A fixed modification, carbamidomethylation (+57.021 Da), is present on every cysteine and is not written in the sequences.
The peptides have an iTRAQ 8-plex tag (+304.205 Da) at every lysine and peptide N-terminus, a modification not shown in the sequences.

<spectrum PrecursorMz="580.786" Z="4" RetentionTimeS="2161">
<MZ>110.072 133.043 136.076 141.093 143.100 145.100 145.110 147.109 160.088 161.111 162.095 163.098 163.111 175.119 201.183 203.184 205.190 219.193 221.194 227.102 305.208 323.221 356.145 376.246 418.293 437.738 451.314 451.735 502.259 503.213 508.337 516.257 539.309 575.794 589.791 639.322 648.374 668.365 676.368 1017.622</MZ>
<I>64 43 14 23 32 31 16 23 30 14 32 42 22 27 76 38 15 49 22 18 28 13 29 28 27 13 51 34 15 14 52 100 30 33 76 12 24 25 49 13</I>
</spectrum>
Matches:
1. AYHPEEFVCSQCGK	confident
Modified residues: only the fixed ones
Bond coverage: 10 of 13
From protein: PDZ and LIM domain protein 7 (PDLIM7, Q9NR12)
Location: 300-313
Measured neutral mass: 2319.115 Da
Order taken from the database: P4-E5, C9-Q11
Identified fragments: b6++ = 516.257, b7++ = 589.791, H immonium = 110.072, y2 = 508.337, y1 = 451.314, b3 = 676.368, C(cam) immonium = 133.043, b5++ = 451.735, b2 = 539.309, internal PEE = 356.145, b1 = 376.246, cleaved tag = 305.208, y3 = 668.365, a3 = 648.374, internal PE = 227.102, internal PEEF = 503.213, Y immonium = 136.076, b8++ = 639.322

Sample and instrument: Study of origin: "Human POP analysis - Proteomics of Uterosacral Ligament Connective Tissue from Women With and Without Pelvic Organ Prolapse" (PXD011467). organism=Homo sapiens. Sample conditions: material: uterosacral ligament connective tissue. The peptides come from proteins digested with trypsin. The instrument was Q Exactive.